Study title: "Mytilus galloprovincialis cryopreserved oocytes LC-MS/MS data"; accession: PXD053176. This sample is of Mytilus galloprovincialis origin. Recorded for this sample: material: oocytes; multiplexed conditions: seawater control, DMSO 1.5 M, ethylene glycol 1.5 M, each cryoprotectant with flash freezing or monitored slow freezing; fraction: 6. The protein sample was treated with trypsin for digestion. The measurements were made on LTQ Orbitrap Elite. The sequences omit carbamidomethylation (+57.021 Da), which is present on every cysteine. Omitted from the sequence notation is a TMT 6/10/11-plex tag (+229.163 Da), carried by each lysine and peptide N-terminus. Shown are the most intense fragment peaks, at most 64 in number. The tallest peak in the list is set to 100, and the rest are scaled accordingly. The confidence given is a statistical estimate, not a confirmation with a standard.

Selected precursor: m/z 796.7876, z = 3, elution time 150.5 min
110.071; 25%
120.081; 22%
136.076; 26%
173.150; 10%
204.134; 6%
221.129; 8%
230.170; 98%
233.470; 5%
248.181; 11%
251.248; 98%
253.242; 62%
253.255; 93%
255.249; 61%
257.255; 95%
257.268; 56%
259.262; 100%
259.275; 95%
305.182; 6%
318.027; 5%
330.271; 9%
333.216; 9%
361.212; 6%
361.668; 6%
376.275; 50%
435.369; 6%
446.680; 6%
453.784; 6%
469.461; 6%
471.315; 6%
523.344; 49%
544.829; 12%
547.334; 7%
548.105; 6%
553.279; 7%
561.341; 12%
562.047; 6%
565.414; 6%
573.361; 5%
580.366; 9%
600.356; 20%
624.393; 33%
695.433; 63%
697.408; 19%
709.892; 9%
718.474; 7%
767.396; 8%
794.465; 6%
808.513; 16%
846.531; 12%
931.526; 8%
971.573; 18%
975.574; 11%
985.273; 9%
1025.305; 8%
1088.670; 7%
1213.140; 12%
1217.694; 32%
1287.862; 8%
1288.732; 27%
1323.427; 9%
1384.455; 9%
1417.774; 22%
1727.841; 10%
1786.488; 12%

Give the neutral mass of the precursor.
That works out to 2387.341 Da: (m/z − 1.00728) × 3.

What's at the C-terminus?
Lysine, K.

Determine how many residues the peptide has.
Length: 14 residues.

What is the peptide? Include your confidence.
1. MKQELEAEYLATFK (confidence 0.99)

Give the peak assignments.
{"376.275": "y1+", "523.344": "y2+", "624.393": "y3+", "695.433": "y4+", "808.513": "y5+", "971.573": "y6+", "361.212": "b1+", "718.474": "b2+", "846.531": "b3+", "975.574": "b4+", "1088.670": "b5+", "544.829": "b5++", "1217.694": "b6+", "1288.732": "b7+", "1417.774": "b8+", "600.356": "b6-H2O++", "333.216": "a1+", "120.081": "F immonium", "136.076": "Y immonium", "230.170": "cleaved tag"}